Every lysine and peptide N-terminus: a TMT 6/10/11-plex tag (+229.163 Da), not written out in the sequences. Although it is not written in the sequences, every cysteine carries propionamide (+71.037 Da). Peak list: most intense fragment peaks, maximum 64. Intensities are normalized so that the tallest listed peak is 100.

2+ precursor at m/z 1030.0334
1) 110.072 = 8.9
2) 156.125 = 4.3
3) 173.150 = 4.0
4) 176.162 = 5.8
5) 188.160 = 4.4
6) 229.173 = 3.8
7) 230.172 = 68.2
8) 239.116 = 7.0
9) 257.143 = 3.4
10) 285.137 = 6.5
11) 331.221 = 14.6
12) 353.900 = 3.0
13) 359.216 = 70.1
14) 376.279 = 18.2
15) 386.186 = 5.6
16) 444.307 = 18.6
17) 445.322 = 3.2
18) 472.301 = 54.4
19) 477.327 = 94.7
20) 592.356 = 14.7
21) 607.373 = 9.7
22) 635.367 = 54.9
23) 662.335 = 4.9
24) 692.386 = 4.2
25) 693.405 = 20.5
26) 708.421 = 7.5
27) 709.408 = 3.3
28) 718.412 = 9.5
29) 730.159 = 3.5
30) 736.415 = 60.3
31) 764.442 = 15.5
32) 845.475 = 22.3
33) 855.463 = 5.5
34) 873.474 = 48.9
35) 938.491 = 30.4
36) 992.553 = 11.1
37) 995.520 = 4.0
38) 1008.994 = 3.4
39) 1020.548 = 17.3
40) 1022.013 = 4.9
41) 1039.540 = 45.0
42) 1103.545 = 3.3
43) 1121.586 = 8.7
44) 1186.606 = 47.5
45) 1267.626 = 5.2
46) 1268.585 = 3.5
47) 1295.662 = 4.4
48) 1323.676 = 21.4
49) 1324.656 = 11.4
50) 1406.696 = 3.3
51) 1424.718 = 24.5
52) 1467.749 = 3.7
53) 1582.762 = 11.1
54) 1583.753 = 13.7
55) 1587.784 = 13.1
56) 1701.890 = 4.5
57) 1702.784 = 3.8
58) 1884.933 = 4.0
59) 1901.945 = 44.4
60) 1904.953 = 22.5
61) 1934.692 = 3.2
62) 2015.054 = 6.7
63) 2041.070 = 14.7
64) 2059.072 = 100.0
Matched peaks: 110.072 immonium H, 230.172 tag ion, 239.116 TH internal, 257.143 HF-CO internal, 285.137 HF internal, 331.221 a(1), 359.216 b(1), 376.279 y(1), 386.186 THF internal, 444.307 a(2), 472.301 b(2), 477.327 y(2), 592.356 y(3), 607.373 a(3), 635.367 b(3), 662.335 y(9)++, 693.405 y(4), 708.421 a(4), 736.415 b(4), 764.442 y(5), 845.475 a(5), 855.463 b(5)-H2O, 873.474 b(5), 938.491 y(6), 992.553 a(6), 1020.548 b(6), 1039.540 y(7), 1121.586 b(7), 1186.606 y(8), 1323.676 y(9), 1406.696 y(10)-H2O, 1424.718 y(10), 1582.762 b(11), 1583.753 b(11) isotope, 1587.784 y(11), 2059.072 precursor
Proposed peptide: EIYTHFTCATDTK
Chance of being right: 99%
Other possibilities: none close
Elemental formula: C86[13C]8H145N19[15N]2O28S
Theoretical neutral mass: 2058.0498 Da
Precursor error: +1.2 ppm
Share of listed intensity explained: 83%
Bonds covered: 12 of 12
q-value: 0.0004
Measured neutral mass: 2058.052 Da
Residues the ladder does not order: none

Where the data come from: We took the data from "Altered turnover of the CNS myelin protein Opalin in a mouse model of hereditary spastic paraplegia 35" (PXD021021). In terms of species, the sample is from Mus musculus. The proteins had been digested by trypsin. MS used: LTQ Orbitrap Velos. Processing: isotope clusters collapsed and converted to charge 1; other peaks left as measured.